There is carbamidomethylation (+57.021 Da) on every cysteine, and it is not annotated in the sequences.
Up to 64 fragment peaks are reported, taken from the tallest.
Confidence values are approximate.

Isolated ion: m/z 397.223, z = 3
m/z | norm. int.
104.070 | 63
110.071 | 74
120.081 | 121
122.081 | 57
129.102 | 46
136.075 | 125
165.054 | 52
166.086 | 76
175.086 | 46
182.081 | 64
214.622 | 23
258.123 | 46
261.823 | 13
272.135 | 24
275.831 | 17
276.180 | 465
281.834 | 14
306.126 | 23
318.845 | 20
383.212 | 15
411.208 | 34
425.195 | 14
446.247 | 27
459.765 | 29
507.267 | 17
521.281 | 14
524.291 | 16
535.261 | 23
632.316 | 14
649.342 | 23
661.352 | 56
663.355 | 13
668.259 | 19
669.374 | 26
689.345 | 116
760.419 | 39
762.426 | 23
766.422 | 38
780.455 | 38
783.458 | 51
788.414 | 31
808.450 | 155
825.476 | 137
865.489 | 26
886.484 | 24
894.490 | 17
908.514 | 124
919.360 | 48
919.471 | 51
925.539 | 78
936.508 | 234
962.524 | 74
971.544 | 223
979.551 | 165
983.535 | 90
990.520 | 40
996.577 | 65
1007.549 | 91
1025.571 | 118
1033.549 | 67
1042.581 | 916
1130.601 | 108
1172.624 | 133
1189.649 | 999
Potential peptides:
1. RDRLQRQAF	very high, 99%
Modifications: none
Calculated mass: 1188.6476 Da
Share of listed intensity explained: 35%
Bonds covered: 7 of 8
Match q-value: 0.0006
Order not shown by the fragments: Q7-A8
Peak assignments: parent 1189.65, b7-NH3 936.51, b6-NH3 808.45, b6 825.48, imm(F) 120.08, b8-NH3 1007.55, y1 166.09, y8 1033.55, b3-NH3 411.21, y7²⁺ 459.77, b5 669.37, b2 272.14, y6 762.43, y5 649.34, b3²⁺ 214.62, b4-NH3 524.29, y5-NH3 632.32, y4 521.28

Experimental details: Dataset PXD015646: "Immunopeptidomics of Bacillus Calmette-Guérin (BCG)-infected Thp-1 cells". No enzymatic digestion preceded the measurement of these peptides. The spectra were recorded on Orbitrap Fusion Lumos.